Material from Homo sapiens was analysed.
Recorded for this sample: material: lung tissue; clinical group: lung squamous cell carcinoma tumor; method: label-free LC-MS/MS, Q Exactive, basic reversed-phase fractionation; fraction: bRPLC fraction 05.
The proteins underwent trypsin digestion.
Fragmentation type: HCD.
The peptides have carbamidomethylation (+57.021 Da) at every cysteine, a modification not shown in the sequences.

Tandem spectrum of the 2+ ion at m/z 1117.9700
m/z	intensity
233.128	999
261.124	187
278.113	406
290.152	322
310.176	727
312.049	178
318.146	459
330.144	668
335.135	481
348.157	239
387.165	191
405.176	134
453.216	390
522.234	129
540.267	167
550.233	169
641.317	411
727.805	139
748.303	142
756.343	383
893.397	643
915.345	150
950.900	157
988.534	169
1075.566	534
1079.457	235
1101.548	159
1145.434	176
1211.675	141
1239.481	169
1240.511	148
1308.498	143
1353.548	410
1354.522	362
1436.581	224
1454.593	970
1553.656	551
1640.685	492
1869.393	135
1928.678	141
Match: (carb)-AYGPYSVTNCGEHDTTEYK
ID confidence: 0.99
Molecular formula: C95H135N25O36S; Calculated monoisotopic mass: 2233.9222 Da; Share of listed intensity explained: 71%; Backbone bonds with an ion: 13 of 18; From protein: Tyrosine-protein phosphatase non-receptor type 6 (PTPN6, P29350); Species: Homo sapiens; Neutral mass: 2233.925 Da; Order not shown by the fragments: A1-Y2, P4-Y5, G11-E12, T16-E17, Y18-K19
Marked peaks: 233.128 [internal PY-CO], 261.124 [internal PY], 278.113 [b2], 310.176 [y2], 318.146 [internal YGP], 330.144 [internal PYS-H2O], 335.135 [b3], 348.157 [internal PYS], 405.176 [internal GPYS], 540.267 [y4], 641.317 [y5], 727.805 [y12++], 756.343 [y6], 893.397 [y7], 950.900 [y16++], 1079.457 [y9], 1239.481 [y10], 1353.548 [y11], 1436.581 [y12-H2O], 1454.593 [y12], 1553.656 [y13], 1640.685 [y14]